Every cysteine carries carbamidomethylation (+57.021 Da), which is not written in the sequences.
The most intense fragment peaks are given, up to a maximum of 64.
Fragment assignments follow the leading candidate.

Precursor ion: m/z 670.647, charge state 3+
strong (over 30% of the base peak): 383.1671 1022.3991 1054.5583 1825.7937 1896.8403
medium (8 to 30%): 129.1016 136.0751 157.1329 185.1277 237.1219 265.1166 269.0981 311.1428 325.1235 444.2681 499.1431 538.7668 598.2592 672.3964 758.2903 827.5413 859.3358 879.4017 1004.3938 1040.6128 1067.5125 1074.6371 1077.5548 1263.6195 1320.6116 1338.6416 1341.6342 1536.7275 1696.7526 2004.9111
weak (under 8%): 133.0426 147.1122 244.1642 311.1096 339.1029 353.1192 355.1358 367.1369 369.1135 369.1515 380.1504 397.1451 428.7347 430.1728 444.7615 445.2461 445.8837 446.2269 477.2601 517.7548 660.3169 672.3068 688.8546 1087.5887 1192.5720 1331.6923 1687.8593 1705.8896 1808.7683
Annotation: 147.1122 y1 +K; 879.4017 y8; 1192.5720 y11 +ANK; 1263.6195 y12 +A; 688.8546 y13++ +I; 1536.7275 y14 +C; 1696.7526 y15 +C; 1825.7937 y16 +E; 1896.8403 y17 +A; 185.1277 b2 +LA; 129.1016 y1-H2O; 1808.7683 y16-NH3; 157.1329 a2; 133.0426 Imm-C(cam)
Top hit: LAECCIAANKGTSEQETK
Probability correct: 99%
Chemical formula: C80H136N24O32S2; Theoretical neutral mass: 2008.9194 Da; Explained intensity: 26%; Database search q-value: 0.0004

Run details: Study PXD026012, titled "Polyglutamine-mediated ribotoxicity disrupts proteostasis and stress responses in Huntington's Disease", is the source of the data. Species listed for the study: Homo sapiens and Mus musculus. Recorded for this sample: method: HCD, Orbitrap MS/MS peak list (MaxQuant). Digest: trypsin. Fragment peaks have been charge-reduced to 1+ wherever their charge could be determined.